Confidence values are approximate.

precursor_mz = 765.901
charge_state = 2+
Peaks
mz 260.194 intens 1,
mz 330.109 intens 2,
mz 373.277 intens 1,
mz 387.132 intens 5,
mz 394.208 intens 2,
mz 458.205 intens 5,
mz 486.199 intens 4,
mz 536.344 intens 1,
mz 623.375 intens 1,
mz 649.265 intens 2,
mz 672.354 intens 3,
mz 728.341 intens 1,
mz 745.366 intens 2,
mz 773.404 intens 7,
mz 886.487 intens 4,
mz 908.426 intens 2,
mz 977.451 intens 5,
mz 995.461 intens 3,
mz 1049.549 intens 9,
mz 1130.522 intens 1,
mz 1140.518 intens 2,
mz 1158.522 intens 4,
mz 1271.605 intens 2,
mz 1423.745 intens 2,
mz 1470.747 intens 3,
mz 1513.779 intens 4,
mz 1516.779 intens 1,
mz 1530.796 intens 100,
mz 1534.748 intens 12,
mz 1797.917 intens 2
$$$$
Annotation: y2 +LK 260.194 | y3 +L 373.277 | y4 +Y 536.344 | y5 +S 623.375 | b5 745.366 | b6 +Y 908.426 | b7 +S 995.461 | b8 +Y 1158.522 | b9 +L 1271.605 | b5-NH3 728.341 | b7-H2O 977.451 | b8-H2O 1140.518 | a8 1130.522 | precursor 1530.796
Proposed peptides:
  RYVYYYSYLLK: 90%
PTMs: none
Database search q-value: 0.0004
Protein: Phosphatidylinositol 3,4,5-trisphosphate 3-phosphatase and dual-specificity protein phosphatase PTEN (Pten, O08586)
Position in protein: 173-183
Protein's organism: Mus musculus
Precursor neutral mass: 1529.787 Da

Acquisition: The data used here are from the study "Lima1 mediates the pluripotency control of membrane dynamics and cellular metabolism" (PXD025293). Origin (species): Mus musculus. Sample details: treatment: proximity-dependent biotinylation of Lima1 interactors; extract: anti-biotin antibody enrichment of biotinylated peptides. The proteins underwent trypsin digestion. The instrument used was timsTOF Pro. Processing: isotope clusters collapsed and converted to charge 1; other peaks left as measured.